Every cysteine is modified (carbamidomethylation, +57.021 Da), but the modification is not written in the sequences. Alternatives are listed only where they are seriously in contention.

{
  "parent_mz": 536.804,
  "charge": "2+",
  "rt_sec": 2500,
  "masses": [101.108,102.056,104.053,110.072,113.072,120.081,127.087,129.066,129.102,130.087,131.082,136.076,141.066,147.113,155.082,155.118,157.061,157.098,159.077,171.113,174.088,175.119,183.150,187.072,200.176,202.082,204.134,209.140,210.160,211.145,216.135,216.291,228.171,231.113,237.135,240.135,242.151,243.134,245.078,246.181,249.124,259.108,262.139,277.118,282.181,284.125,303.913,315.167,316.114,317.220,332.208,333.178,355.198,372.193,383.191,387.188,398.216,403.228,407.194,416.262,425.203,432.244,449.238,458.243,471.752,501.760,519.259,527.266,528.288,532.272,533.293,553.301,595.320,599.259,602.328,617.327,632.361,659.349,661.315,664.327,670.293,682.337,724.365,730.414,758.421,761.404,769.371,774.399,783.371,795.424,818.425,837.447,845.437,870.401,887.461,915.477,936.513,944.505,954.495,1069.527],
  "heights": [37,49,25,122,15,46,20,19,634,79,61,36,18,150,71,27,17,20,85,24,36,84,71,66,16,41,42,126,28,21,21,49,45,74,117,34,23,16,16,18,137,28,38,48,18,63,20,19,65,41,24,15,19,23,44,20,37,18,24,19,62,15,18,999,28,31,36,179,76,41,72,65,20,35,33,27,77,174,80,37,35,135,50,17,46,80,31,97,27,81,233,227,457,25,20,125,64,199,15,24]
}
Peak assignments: y1 175.119 | y3 403.228 | y4 532.272 | y5 661.315 | y6 774.399 | y7 845.437 | y8 944.505 | b2 228.171 | b2-H2O 210.160 | b2-NH3 211.145 | b3-NH3 282.181 | a1 101.108 | a2 200.176 | precursor-NH3 2+ 528.288 | immonium E 102.056
Possible identities:
- KVALEEVER, almost certain
PTMs: none
Elemental formula: C46H81N13O16
Calculated mass: 1071.5924 Da
Bond coverage: 7 of 8
Protein: Plectin (Plec, Q9QXS1)
Protein positions: 2150-2158
Neutral mass: 1071.593 Da
Stretches of unproven order: V7-E8
Probable second peptide in the scan: ASPGEVTDAVK/2 at m/z 537.28, with y1 147.113 | b2 159.077 | y2 246.181 | y3 317.220 | y4 432.244 | y5 533.293 | y6 632.361 | y7 761.404 | y8 818.425 | y9 915.477

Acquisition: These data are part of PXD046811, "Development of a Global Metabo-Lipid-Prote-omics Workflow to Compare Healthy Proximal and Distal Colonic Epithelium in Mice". The sample material stems from Mus musculus. The sample: genotype: wild type; health: healthy. Digestion was done with trypsin. Fragmentation: HCD; instrument: Q Exactive HF-X.